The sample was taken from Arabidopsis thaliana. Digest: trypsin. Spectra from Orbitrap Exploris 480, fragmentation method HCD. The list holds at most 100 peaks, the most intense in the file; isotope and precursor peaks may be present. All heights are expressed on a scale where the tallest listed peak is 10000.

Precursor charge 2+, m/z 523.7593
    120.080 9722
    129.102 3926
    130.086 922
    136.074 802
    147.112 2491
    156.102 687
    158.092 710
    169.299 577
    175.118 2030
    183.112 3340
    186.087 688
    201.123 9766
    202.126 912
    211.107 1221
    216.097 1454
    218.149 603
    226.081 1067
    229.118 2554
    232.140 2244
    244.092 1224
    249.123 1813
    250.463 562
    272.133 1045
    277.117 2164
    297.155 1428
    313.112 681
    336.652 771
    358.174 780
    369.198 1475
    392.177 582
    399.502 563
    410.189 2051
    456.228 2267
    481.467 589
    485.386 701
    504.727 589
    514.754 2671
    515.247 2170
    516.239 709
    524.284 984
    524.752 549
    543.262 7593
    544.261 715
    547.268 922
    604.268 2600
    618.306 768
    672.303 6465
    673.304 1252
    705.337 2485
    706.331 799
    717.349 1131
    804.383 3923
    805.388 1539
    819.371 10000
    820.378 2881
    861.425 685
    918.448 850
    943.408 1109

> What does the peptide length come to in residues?
11 residues.

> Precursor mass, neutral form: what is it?
1045.504 Da; that is (m/z − 1.00728) times 2.

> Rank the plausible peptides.
* QGGVSAEEAAK - high

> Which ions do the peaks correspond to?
{"129.10": "y1-H2O", "130.09": "y1-NH3", "147.11": "y1", "158.09": "a2", "186.09": "b2", "201.12": "y2-NH3", "202.13": "y2-NH3 isotope", "218.15": "y2", "226.08": "b3-NH3", "514.75": "precursor-H2O++", "515.25": "precursor-NH3++", "547.27": "y5", "618.31": "y6", "705.34": "y7", "861.43": "y9", "918.45": "y10"}
Probably mixed in: EVFESSHGR, 2+, precursor 524.25. Ions: y1 175.12, b2 229.12, y2 232.14, y3 369.20, y4 456.23, y5 543.26, y6 672.30, y7 819.37